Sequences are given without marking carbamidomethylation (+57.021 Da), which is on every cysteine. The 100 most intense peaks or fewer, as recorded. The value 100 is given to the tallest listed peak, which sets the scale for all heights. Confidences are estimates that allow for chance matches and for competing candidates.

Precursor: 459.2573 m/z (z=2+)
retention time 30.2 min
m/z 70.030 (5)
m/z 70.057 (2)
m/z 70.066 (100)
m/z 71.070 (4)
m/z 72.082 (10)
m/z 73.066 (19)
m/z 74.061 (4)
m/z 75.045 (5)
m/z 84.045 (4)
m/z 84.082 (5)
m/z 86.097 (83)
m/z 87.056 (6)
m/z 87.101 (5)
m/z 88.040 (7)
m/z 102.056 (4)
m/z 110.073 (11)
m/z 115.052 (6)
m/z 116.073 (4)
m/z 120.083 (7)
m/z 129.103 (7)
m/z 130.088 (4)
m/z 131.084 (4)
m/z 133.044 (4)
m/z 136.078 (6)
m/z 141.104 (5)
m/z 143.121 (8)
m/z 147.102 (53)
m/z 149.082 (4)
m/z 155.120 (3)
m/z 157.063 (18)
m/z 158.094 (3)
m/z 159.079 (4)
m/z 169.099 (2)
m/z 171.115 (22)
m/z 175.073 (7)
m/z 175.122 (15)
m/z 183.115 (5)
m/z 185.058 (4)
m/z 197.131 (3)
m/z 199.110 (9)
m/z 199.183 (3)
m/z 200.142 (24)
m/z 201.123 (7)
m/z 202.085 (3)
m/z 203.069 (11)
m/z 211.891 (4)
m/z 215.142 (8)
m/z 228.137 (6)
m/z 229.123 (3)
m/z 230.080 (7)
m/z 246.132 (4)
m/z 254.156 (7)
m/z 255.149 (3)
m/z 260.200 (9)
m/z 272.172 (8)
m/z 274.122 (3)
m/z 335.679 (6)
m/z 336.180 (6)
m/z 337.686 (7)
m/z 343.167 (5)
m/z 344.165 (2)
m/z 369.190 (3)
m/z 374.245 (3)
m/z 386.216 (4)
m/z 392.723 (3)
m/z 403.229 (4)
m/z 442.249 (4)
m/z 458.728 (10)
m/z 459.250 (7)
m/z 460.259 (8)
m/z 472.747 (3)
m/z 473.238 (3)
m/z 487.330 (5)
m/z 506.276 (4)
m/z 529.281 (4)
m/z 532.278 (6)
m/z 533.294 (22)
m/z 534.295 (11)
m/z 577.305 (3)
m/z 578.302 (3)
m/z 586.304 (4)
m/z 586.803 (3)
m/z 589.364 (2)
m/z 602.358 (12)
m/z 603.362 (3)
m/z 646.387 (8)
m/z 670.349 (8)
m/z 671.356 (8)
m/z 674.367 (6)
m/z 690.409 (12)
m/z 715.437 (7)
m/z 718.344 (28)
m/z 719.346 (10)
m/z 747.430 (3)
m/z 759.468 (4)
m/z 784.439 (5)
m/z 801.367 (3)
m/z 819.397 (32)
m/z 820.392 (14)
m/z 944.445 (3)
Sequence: SDIDLNLK
How sure: very likely, 90%
Other candidates: none close
Modified residues: none | Elemental formula: C39H68N10O15 | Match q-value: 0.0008 | From protein: Neuroblast differentiation-associated protein AHNAK (AHNAK, Q09666) | Location: 4522-4529 | Neutral mass: 916.500 Da | Cleavage: one end was not made by the enzyme | Stretches of unproven order: S1-D2, L7-K8
Assigned peaks: 260.200 is y(2) | 374.245 is y(3) | 487.330 is y(4) | 602.358 is y(5) | 715.437 is y(6) | 203.069 is b(2) | 129.103 is y(1)-H2O | 130.088 is y(1)-NH3 | 185.058 is b(2)-H2O | 175.073 is a(2) | 84.082 is K-NH3 immonium | 86.097 is L/I immonium | 87.056 is N immonium | 88.040 is D immonium | 87.101 is L/I immonium 13C | 603.362 is y(5) 13C

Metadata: Sample organism: Homo sapiens. Sample conditions: strain: HK-2; material: cells. Digested with trypsin. The instrument in this experiment was Q Exactive; ions were fragmented by HCD.